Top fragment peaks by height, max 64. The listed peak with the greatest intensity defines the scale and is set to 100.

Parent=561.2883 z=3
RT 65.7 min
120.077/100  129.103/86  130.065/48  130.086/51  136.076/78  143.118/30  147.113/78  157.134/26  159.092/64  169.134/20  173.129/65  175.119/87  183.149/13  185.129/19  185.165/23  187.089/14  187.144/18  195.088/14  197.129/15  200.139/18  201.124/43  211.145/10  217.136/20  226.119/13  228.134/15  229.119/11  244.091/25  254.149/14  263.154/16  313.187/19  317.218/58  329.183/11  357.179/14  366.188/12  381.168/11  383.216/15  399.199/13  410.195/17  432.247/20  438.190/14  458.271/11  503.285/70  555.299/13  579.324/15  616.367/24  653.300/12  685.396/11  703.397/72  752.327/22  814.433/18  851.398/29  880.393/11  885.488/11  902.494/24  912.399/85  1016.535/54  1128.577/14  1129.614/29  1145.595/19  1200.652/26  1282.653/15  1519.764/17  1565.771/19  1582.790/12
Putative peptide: VGGWHGWAQSIADGIK
Est. probability: 99%
Other possibilities: none close
Mods: none
Theoretical neutral mass: 1680.8372 Da
Error: +3.5 ppm
Explained intensity: 39%
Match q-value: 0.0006
Protein: NADH-quinone oxidoreductase subunit H (nuoH, A0A564ZF90)
Position in protein: 61-76
Measured neutral mass: 1680.843 Da
Peak identities: [(129.103, "a_2"), (130.086, "y_1-NH3"), (147.113, "y_1"), (159.092, "imm W"), (244.091, "ADG internal"), (317.218, "y_3"), (329.183, "QSI internal"), (357.179, "IADG internal"), (381.168, "GWH internal"), (432.247, "y_4"), (438.190, "GGWH internal"), (503.285, "y_5"), (616.367, "y_6"), (703.397, "y_7"), (814.433, "y_8-NH3"), (851.398, "b_8"), (902.494, "y_9"), (1128.577, "y_11-NH3"), (1145.595, "y_11"), (1282.653, "y_12"), (1582.790, "y_15")]

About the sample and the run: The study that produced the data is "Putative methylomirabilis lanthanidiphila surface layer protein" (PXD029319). This one is from Candidatus Methylomirabilis lanthanidiphila. Conditions of this sample: material: enriched S-layer patches from bioreactor enrichment culture; medium: nitrite mineral medium with methane; extract: S-layer enrichment (SDS boiling, ultracentrifugation). The proteins underwent trypsin digestion. The mass spectrometer used for acquisition was Q Exactive.